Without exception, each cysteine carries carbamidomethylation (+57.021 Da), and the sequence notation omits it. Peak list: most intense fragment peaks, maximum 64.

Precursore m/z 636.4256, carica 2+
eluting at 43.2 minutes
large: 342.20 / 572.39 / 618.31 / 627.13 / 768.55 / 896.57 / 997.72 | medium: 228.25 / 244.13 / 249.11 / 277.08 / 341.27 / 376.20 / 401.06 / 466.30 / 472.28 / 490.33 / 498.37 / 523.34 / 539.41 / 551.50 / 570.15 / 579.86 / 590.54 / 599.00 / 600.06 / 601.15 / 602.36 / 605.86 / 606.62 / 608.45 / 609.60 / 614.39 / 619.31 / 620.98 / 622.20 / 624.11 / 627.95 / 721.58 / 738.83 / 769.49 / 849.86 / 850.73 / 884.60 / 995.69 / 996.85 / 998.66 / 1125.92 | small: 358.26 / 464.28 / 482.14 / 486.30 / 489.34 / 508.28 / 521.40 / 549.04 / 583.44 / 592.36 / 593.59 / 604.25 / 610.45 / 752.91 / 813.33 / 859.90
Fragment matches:
249.11	a(2)
277.08	b(2)
358.26	b(3)-18
376.20	b(3)
486.30	b(4)-18
498.37	y(9)^2
572.39	y(5)
579.86	y(10)^2
583.44	b(5)-18
627.13	p-18^2
768.55	y(7)
769.49	y(7) 13C
813.33	b(7)
884.60	b(8)
896.57	y(8)
995.69	y(9)
996.85	y(9) 13C
997.72	b(9)
998.66	b(9) 13C
1125.92	b(10)
Call: LYVKPVLALKK 0.99
Chemical formula: C63H110N14O13 | Precursor mass error: -0.8 ppm | Bond coverage: 9 of 10 | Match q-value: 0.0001 | Source protein: Phosphoribosylformylglycinamidine cyclo-ligase (purM, A6QFS9) | Protein positions: 224-234 | Precursor neutral mass: 1270.837 Da | Stretches of unproven order: P5-V6

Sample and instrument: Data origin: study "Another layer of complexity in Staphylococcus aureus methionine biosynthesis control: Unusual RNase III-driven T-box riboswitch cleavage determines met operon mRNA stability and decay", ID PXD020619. Source species: Staphylococcus aureus subsp. aureus str. Newman. Protease used: trypsin. MS/MS fragmentation: CID. Expect fragment mass errors of up to 0.5 m/z.